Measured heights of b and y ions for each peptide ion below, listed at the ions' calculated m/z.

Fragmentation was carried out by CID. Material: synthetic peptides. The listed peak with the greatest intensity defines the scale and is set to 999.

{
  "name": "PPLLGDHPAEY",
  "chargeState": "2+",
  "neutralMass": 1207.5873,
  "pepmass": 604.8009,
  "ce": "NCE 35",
  "peak_mz": [308.197, 311.124, 365.698, 414.224, 421.281, 449.743, 478.302, 479.214, 514.264, 556.275, 593.329, 616.273, 730.388, 731.299, 788.321, 898.478, 901.405, 1014.489, 1111.542],
  "ab": [20, 30, 30, 50, 20, 280, 10, 290, 999, 110, 160, 10, 509, 180, 40, 100, 30, 20, 30],
  "annotation": ["b3", "y2", "b7^2", "b8^2", "b4", "b9^2", "b5", "y4", "b10^2", "y10^2", "b6", "y5", "b7", "y6", "y7", "b9", "y8", "y9", "y10"]
}

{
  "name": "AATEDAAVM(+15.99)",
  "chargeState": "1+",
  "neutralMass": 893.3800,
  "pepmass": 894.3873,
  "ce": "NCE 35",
  "peak_mz": [336.159, 407.196, 488.199, 522.223, 559.236, 630.273, 651.265, 729.341, 752.313],
  "ab": [20, 40, 50, 40, 110, 430, 30, 999, 90],
  "annotation": ["y3", "y4", "b5", "y5", "b6", "b7", "y6", "b8", "y7"]
}

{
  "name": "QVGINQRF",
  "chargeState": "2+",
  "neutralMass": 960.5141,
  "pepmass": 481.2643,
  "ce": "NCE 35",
  "peak_mz": [166.086, 228.134, 285.156, 322.187, 339.190, 367.701, 398.240, 417.235, 450.246, 512.283, 564.289, 640.341, 677.373, 734.394, 796.442],
  "ab": [586, 103, 80, 195, 34, 184, 253, 46, 528, 11, 999, 69, 34, 402, 333],
  "annotation": ["y1", "b2", "b3", "y2", "y5^2", "y6^2", "b4", "y7^2", "y3", "b5", "y4", "b6", "y5", "y6", "b7"]
}

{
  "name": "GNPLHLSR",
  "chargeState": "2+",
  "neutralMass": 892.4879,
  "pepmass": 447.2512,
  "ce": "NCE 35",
  "peak_mz": [172.072, 256.651, 262.151, 269.124, 361.719, 375.235, 382.208, 418.741, 512.294, 519.267, 625.378, 632.352, 722.431],
  "ab": [40, 40, 30, 20, 999, 70, 30, 20, 200, 30, 40, 30, 160],
  "annotation": ["b2", "y4^2", "y2", "b3", "y6^2", "y3", "b4", "y7^2", "y4", "b5", "y5", "b6", "y6"]
}

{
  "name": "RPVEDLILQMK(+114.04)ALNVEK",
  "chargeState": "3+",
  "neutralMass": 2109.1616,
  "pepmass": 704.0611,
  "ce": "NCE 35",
  "peak_mz": [241.640, 254.161, 276.155, 299.153, 353.230, 355.695, 375.224, 412.237, 458.267, 468.779, 482.272, 489.267, 523.787, 532.809, 587.816, 597.299, 598.329, 602.351, 644.358, 673.388, 710.383, 719.398, 754.916, 757.442, 811.458, 814.956, 823.467, 868.480, 879.477, 915.526, 918.014, 929.011, 936.551, 977.538, 982.535, 1046.566, 1064.610, 1174.625, 1195.650, 1287.709],
  "ab": [50, 20, 90, 10, 20, 50, 130, 80, 100, 240, 40, 460, 350, 120, 120, 310, 160, 310, 240, 649, 250, 60, 110, 90, 220, 40, 999, 150, 20, 400, 150, 10, 559, 50, 150, 360, 380, 130, 140, 50],
  "annotation": ["b4^2", "b2", "y2", "b5^2", "b3", "b6^2", "y3", "b7^2", "y7^2", "b8^2", "b4", "y4", "y8^2", "b9^2", "y9^2", "b5", "b10^2", "y5", "y10^2", "y6", "b6", "b11^2", "b12^2", "y12^2", "b13^2", "y13^2", "b7", "b14^2", "y14^2", "y7", "b15^2", "y15^2", "b8", "y16^2", "b16^2", "y8", "b9", "y9", "b10", "y10"]
}

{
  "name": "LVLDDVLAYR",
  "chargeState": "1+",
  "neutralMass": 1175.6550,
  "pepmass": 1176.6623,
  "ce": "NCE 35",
  "peak_mz": [409.219, 441.271, 522.303, 556.298, 621.372, 655.366, 736.399, 768.450, 839.487, 851.426, 964.510, 1002.551, 1063.578],
  "ab": [30, 20, 50, 40, 999, 40, 979, 20, 30, 60, 50, 10, 20],
  "annotation": ["y3", "b4", "y4", "b5", "y5", "b6", "y6", "b7", "b8", "y7", "y8", "b9", "y9"]
}

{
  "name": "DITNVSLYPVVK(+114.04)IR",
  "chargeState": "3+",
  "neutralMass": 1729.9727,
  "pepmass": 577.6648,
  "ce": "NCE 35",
  "peak_mz": [175.119, 229.118, 288.203, 330.166, 413.269, 444.209, 494.801, 530.341, 543.277, 551.343, 594.859, 629.409, 630.309, 644.393, 701.414, 722.396, 728.478, 743.393, 751.938, 778.938, 808.480, 825.531, 906.457, 988.594],
  "ab": [10, 110, 30, 40, 490, 40, 160, 80, 170, 70, 230, 100, 50, 130, 300, 10, 40, 100, 999, 30, 30, 170, 50, 40],
  "annotation": ["y1", "b2", "y2", "b3", "y6^2", "b4", "y7^2", "y3", "b5", "y8^2", "y9^2", "y4", "b6", "y10^2", "y11^2", "b12^2", "y5", "b7", "y12^2", "b13^2", "y13^2", "y6", "b8", "y7"]
}

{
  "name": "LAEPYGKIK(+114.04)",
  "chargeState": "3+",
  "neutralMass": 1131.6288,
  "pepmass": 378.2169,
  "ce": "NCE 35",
  "peak_mz": [185.128, 251.671, 261.156, 280.182, 314.171, 361.713, 410.240, 474.761, 502.335, 510.280, 559.356, 574.287, 722.420, 819.472],
  "ab": [220, 10, 150, 30, 60, 90, 889, 140, 70, 999, 160, 10, 30, 20],
  "annotation": ["b2", "y3^2", "y1", "y4^2", "b3", "y5^2", "y6^2", "y7^2", "y3", "y8^2", "y4", "b5", "y5", "y6"]
}

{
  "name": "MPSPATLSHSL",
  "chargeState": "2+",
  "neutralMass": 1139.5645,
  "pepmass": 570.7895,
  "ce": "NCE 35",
  "peak_mz": [219.134, 229.101, 278.658, 316.133, 329.182, 356.193, 364.701, 413.185, 443.225, 456.743, 461.726, 484.222, 505.269, 556.309, 585.270, 657.357, 698.354, 728.394, 785.386, 825.446, 912.479, 922.445, 1009.477],
  "ab": [80, 220, 10, 240, 20, 60, 20, 160, 100, 370, 180, 60, 999, 230, 10, 240, 60, 70, 50, 460, 350, 70, 240],
  "annotation": ["y2", "b2", "y5^2", "b3", "y6^2", "y3", "y7^2", "b4", "y4", "y9^2", "b9^2", "b5", "y10^2", "y5", "b6", "y6", "b7", "y7", "b8", "y8", "y9", "b9", "b10"]
}